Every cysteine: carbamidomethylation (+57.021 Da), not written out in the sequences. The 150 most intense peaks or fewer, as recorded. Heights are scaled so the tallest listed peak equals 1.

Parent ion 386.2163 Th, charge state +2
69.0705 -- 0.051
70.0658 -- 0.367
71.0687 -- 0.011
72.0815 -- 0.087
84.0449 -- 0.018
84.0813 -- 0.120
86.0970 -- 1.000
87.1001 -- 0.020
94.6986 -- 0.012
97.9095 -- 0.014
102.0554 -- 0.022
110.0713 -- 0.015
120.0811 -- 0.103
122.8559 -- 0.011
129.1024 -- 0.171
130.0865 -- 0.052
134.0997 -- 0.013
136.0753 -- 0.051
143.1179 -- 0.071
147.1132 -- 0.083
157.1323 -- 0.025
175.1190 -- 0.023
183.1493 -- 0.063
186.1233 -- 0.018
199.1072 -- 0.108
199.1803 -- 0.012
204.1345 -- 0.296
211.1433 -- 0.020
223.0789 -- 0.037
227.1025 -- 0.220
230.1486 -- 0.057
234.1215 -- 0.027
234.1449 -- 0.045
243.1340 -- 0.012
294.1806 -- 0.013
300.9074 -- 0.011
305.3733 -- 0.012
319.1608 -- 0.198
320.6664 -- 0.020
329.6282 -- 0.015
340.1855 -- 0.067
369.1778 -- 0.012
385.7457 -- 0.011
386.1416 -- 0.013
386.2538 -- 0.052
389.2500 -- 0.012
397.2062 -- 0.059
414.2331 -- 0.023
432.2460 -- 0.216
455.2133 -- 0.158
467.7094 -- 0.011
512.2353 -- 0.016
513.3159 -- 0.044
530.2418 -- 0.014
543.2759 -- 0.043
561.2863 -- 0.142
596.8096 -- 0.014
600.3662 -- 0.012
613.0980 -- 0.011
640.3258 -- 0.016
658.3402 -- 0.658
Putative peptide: IPQ(deam)IGDK - fairly confident, 95%
Molecular formula: C34H58N8O12
Precursor mass error: +0.8 ppm
Matched intensity: 72%
Cleavages seen: 5 of 6
Protein match: DNA-directed RNA polymerase subunit beta (BJF96_g1552, A0A2J8CEE7)
Species: Verticillium dahliae
Neutral mass: 770.418 Da
Residues whose order the peaks leave open: G5-D6
Annotation: P immonium (70.0658); P immonium isotope (71.0687); K-NH3 immonium (84.0813); L/I immonium (86.0970); L/I immonium isotope (87.1001); y1-H2O (129.1024); y1-NH3 (130.0865); y1 (147.1132); a2 (183.1493); internal-PQ(deam)-CO (199.1072); b2 (211.1433); internal-PQ(deam) (227.1025); internal-Q(deam)I (243.1340); y3 (319.1608); y6-H2O 2+ (320.6664); b3 (340.1855); internal-PQ(deam)IG (397.2062); y4-H2O (414.2331); y4 (432.2460); internal-PQ(deam)IGD (512.2353); y5-H2O (543.2759); y5 (561.2863); y6-H2O (640.3258); y6 (658.3402)

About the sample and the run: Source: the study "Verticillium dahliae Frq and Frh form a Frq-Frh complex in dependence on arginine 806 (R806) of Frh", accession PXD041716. Sampled organism(s): Verticillium dahliae JR2. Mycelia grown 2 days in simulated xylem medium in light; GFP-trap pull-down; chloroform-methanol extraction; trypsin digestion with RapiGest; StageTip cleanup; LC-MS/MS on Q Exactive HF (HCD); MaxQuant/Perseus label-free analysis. Digestion was done with trypsin. Acquisition was done on Q Exactive HF. Fragments with a clear isotope pattern were recalculated as singly charged ions.